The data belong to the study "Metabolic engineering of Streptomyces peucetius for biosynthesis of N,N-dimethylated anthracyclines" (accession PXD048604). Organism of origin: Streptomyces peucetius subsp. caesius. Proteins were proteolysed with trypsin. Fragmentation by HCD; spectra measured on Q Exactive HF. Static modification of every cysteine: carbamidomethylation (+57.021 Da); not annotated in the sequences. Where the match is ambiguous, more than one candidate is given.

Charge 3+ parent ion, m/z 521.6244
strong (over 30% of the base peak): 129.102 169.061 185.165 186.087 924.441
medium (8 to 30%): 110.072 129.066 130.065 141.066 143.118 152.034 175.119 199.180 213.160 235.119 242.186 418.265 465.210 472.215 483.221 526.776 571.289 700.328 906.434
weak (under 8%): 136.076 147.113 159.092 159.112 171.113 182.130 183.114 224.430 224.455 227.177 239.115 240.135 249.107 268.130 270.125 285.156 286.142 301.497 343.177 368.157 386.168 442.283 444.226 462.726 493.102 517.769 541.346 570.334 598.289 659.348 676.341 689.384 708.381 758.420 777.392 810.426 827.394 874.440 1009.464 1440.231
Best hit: GQVIIKPGSVTPHTE
Assignment confidence: 99%
Modifications: none
Error: +3.2 ppm
Explained intensity: 36%
Source protein: Elongation factor Tu (tuf, A0ABY6ICY7)
Protein positions: 293-307
Protein's organism: Streptomyces peucetius
Observed mass: 1561.851 Da
Order not fixed by the main ion series: G1-Q2, G8-T11, T14-E15
Peaks accounted for: 249.107 y2 | 386.168 y3 | 483.221 y4 | 827.394 y8 | 924.441 y9 | 462.726 y9^2 | 526.776 y10^2 | 689.384 y13^2 | 186.087 b2 | 285.156 b3 | 368.157 y3-18 | 465.210 y4-18 | 906.434 y9-18 | 517.769 y10-18^2 | 169.061 b2-17 | 268.130 b3-17 | 110.072 immonium H